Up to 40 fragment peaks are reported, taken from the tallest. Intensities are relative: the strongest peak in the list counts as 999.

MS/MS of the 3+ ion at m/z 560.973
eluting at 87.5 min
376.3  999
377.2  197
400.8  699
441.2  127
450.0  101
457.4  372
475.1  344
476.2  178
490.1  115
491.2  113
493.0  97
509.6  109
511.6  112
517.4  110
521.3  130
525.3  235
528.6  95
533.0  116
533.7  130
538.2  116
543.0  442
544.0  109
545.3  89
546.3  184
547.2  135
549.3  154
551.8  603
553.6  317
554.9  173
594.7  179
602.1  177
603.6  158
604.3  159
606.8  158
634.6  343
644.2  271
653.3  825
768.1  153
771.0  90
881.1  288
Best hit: EAEYFQLPDLVK[TMT6plex] (99%)
Mods: a TMT 6/10/11-plex tag on K12; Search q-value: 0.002; Protein's organism: Mus musculus; Order not shown by the fragments: E1-Y4, P8-L10
Ion assignments: y1 = 376.3, b11^2 = 653.3, y5^2 = 400.8, y6^2 = 457.4, y2 = 475.1, b7 = 881.1, y1 13C = 377.2, y8^2 or b10-H2O^2 = 594.7, b10^2 = 603.6, b6 = 768.1, y7^2 = 521.3, b7^2 = 441.2, b9-H2O^2 = 538.2, b4 = 493.0

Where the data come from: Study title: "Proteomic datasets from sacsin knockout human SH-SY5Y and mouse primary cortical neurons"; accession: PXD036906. The sample was taken from Mus musculus. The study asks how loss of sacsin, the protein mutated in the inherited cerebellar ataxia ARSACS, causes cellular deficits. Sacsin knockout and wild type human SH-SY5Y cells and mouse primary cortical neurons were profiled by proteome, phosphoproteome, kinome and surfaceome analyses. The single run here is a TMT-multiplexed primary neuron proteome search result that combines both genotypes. The proteins were cleaved with trypsin. The data were collected using CID fragmentation. Fragments were measured at unit resolution, so match them within 0.5 m/z.